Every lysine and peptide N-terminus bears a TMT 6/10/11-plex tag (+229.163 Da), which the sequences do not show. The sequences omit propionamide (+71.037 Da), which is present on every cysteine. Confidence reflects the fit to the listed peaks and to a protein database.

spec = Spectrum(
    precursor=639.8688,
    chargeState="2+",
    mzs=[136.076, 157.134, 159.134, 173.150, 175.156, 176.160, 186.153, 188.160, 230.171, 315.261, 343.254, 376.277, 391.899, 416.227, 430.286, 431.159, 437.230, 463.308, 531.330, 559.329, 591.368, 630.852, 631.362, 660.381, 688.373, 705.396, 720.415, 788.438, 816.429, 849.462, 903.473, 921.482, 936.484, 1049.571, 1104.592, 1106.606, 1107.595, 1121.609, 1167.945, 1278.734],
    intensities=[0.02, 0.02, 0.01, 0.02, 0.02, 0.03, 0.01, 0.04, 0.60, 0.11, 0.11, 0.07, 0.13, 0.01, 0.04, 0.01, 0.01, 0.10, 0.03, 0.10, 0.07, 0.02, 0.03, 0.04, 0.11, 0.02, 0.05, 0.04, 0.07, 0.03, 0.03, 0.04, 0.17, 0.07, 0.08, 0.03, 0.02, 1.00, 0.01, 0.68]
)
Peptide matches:
1) LSEEQSK 99%
Mods: only the fixed ones; Molecular formula: C49[13C]8H97N11[15N]2O19; Monoisotopic mass: 1277.7233 Da; Error: -0.2 ppm; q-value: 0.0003; Organism: Mus musculus; Residues the ladder does not order: none
Peaks accounted for:
whole tag 230.171
a1 315.261
b1 343.254
y1 376.277
y5-H2O++ 416.227
b2 430.286
y2 463.308
a3 531.330
b3 559.329
y3 591.368
parent-NH3++ 631.362
a4 660.381
b4 688.373
y4 720.415
a5 788.438
b5 816.429
y6 936.484
parent 1278.734

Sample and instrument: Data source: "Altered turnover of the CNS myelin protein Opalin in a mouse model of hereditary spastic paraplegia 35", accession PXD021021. Sample from Mus musculus. Recorded for this sample: material: brain myelin; mixed conditions: wild type and FA2H knockout at 6, 13 and 17 months. The digest was prepared with trypsin. Acquired on LTQ Orbitrap Velos. Multiply charged fragments may be listed at their singly charged m/z, since the data were charge-deconvoluted.